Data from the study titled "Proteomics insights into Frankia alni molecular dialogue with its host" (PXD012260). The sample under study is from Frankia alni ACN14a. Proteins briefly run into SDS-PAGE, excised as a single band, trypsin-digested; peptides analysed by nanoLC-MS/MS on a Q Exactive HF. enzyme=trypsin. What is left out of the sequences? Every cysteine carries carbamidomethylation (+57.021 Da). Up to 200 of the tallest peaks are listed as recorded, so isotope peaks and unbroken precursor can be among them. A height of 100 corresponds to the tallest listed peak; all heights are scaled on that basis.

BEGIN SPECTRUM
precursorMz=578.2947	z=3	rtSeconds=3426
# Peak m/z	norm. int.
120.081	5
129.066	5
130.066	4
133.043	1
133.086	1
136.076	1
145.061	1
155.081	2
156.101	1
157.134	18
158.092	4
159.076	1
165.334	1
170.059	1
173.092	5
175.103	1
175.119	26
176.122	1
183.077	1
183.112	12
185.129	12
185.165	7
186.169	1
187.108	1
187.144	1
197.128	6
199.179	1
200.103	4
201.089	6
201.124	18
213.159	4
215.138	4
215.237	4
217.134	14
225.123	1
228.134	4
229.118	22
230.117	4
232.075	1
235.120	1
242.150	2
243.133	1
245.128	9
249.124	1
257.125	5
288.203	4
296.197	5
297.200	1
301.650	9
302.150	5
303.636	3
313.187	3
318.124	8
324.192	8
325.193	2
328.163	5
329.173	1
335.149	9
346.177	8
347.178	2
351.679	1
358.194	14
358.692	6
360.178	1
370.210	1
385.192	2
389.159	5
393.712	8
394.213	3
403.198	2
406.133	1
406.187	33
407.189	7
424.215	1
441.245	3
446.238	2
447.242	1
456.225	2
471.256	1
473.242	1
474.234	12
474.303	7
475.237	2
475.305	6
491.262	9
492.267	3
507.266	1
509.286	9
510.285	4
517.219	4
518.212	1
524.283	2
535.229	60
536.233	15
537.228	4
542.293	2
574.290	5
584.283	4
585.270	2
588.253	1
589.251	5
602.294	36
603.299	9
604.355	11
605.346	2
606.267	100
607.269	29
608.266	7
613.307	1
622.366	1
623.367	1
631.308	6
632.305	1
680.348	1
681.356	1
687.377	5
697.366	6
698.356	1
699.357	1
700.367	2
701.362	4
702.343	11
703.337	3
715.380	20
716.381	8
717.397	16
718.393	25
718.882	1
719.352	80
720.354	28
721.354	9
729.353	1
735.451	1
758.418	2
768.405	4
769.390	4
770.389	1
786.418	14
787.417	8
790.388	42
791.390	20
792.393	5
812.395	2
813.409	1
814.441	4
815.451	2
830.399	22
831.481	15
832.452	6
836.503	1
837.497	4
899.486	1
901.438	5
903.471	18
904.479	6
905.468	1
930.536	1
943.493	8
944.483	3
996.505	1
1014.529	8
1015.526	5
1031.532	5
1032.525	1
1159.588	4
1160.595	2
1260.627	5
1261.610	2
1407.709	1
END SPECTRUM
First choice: LDPFTGAQLALAEACR
Confidence: near certain
Modifications: only the fixed ones | Monoisotopic mass: 1731.8614 Da | Error: +0.5 ppm | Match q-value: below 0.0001
Ion assignments:
120.081  imm. F
129.066  int(GA)
133.043  imm. C(cam)
157.134  int(LA-CO)
158.092  y1-NH3
159.076  int(TG)
173.092  int(AE-CO)
175.119  y1
176.122  y1+i
183.077  int(AE-H2O)
185.129  int(LA)
200.103  int(AQ)
201.089  int(AE)
201.124  a2
217.134  int(PF-CO)
229.118  b2
232.075  int(AC)
242.150  int(QL)
245.128  int(PF)
249.124  int(FT)
257.125  int(GAQ)
303.636  y5(2+)
313.187  int(AQL)
318.124  y2-NH3
328.163  int(PFT-H2O)
335.149  y2
346.177  int(PFT)
347.178  int(PFT)+i
360.178  y6(2+)
370.210  int(GAQL)
389.159  y3-NH3
403.198  int(PFTG)
406.187  y3
407.189  y3+i
473.242  b4
474.234  int(PFTGA)
475.237  int(PFTGA)+i
507.266  y9-H2O(2+)
517.219  y4-H2O
535.229  y4
536.233  y4+i
574.290  b5
588.253  y5-H2O
602.294  int(PFTGAQ)
603.299  int(PFTGAQ)+i
606.267  y5
607.269  y5+i
631.308  b6
702.343  b7
719.352  y6
720.354  y6+i
721.354  y6+2i
790.388  y7
791.390  y7+i
792.393  y7+2i
812.395  b8-H2O
830.399  b8
903.471  y8
904.479  y8+i
943.493  b9
996.505  b10-H2O
1014.529  b10
1015.526  b10+i
1031.532  y9
1159.588  y11
1160.595  y11+i
1260.627  y12
1407.709  y13